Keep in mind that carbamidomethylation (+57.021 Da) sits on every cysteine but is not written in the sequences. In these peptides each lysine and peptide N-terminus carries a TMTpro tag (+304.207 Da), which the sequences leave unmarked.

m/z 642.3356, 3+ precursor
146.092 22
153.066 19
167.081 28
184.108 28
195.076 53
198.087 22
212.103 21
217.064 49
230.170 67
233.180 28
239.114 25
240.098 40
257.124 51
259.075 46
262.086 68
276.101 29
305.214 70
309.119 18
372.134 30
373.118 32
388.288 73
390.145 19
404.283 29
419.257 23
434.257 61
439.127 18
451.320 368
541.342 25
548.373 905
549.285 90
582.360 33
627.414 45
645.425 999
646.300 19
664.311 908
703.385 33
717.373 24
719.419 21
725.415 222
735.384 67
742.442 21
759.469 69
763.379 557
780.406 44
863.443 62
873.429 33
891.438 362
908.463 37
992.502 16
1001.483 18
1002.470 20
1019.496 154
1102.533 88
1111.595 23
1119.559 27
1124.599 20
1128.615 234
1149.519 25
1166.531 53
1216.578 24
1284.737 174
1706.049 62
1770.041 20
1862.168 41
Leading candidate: EDDVQQM[+15.9949]NPPK - almost certain, 99%
Chemical formula: C69[13C]14H135N17[15N]4O28S
Calculated mass: 1923.9857 Da
Share of listed intensity explained: 75%
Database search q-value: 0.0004
Protein: Myosin heavy chain, cardiac muscle isoform isoform X3 (LOC103050634, A0A9F2QWV4)
What each peak is: int. NP-CO (184.108), int. NP (212.103), int. QQ (257.124), int. M[+15.9949]N (262.086), int. QM[+15.9949] (276.101), whole tag (305.214), int. QM[+15.9949]N (390.145), b1+ (434.257), y1+ (451.320), y2+ (548.373), b2+ (549.285), y3-H2O+ (627.414), y3+ (645.425), b3-H2O+ (646.300), b3+ (664.311), a4+ (735.384), y4-NH3+ (742.442), y4+ (759.469), b4+ (763.379), a5+ (863.443), b5-H2O+ (873.429), b5+ (891.438), b6-H2O+ (1001.483), b6-NH3+ (1002.470), b6+ (1019.496), b7-CH4SO+ (1102.533), b7+ (1166.531), b8-CH4SO+ (1216.578)

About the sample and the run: The sample originates from Python bivittatus. Digestion enzyme: trypsin. What were the spectra measured on? Q Exactive HF-X. Where isotope peaks gave a fragment's charge, it was converted to its singly charged m/z.